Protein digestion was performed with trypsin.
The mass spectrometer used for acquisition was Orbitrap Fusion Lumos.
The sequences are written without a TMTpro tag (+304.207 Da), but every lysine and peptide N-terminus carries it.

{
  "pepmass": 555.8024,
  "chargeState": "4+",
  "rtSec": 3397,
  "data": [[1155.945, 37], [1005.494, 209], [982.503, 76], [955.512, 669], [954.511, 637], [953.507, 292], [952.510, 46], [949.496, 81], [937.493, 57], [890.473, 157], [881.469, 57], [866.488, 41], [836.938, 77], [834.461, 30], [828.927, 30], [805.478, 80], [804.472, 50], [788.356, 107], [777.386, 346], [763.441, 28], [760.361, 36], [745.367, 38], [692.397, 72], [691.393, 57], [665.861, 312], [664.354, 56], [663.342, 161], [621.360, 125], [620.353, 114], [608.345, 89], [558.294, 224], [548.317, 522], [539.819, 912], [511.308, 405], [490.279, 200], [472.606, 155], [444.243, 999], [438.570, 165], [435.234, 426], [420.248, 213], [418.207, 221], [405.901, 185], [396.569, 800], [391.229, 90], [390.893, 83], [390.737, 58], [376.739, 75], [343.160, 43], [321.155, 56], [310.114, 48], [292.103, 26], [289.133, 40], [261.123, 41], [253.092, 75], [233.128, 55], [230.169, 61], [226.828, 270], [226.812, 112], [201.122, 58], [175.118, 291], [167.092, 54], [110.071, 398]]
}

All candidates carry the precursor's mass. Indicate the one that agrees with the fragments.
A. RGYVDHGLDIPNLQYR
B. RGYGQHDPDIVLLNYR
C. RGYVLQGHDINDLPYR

C fits best. Matched b and y fragment ions: 3 for A, 2 for B and 16 for C.

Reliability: 99%
Marked peaks: y1 175.118, y3 435.234, y4 548.317, y5 663.342, y6 777.386, y7 890.473, y8 1005.494, b4 2+ 390.737, b6 2+ 511.308, b7 2+ 539.819, b8 2+ 608.345, b8 3+ 405.901, b9 2+ 665.861, b9 3+ 444.243, b12 2+ 836.938, b12 3+ 558.294, y2-NH3 321.155, y3-NH3 418.207, y6-NH3 760.361, b4-NH3 763.441, int(PY-CO) 233.128, int(HD) 253.092, int(PY) 261.123, int(GHD) 310.114, int(DIN) 343.160, imm. H 110.071
Likely co-fragmented peptide: TVDALMR (2+, m/z 555.32): y4 490.279, b3 620.353, b4 691.393, b5 804.472